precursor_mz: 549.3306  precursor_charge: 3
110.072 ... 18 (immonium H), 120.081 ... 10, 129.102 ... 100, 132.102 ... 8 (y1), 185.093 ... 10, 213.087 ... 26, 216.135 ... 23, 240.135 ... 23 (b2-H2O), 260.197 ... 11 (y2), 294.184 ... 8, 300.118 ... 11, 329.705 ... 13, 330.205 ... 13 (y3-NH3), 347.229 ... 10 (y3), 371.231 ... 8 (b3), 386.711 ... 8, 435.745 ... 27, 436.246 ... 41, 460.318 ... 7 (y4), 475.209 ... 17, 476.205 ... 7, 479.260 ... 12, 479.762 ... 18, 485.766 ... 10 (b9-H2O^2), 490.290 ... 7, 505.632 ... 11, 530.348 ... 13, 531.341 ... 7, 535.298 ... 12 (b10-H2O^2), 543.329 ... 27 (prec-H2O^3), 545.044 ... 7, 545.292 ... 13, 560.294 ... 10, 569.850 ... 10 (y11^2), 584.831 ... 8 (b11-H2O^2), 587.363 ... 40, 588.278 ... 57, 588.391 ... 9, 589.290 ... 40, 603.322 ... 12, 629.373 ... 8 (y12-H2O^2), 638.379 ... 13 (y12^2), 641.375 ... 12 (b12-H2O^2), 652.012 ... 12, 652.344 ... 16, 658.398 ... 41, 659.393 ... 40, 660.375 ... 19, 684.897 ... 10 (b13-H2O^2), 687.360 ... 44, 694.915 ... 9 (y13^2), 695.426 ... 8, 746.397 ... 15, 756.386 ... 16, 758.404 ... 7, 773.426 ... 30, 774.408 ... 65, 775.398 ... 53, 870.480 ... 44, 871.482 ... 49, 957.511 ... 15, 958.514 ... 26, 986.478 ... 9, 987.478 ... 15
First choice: EKIHHSGAKVVLSKL (0.99)
PTMs: none
Elemental formula: C74H128N22O20
Monoisotopic mass: 1644.9675 Da
Mass error: +1.5 ppm
Backbone bonds with an ion: 7 of 14
From protein: T-complex protein 1 subunit eta (CCT7, Q99832)
Position in protein: 279-293
Order taken from the database: E1-K2, H5-V11
Probably co-isolated: RNCTIVSPDAGGAKRV, 3+, precursor 548.63. Ions: 475.209 b4; 587.363 y6; 658.398 y7; 687.360 b6; 773.426 y8; 870.480 y9; 957.511 y10; 986.478 b9

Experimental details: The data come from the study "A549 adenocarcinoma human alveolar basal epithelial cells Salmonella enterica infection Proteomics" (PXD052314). Species in the dataset: Escherichia coli and Homo sapiens. Sample details: strain: A549; material: cells. No protease step here; the peptides were measured undigested. Instrument: Orbitrap Exploris 480 (fragmentation by HCD).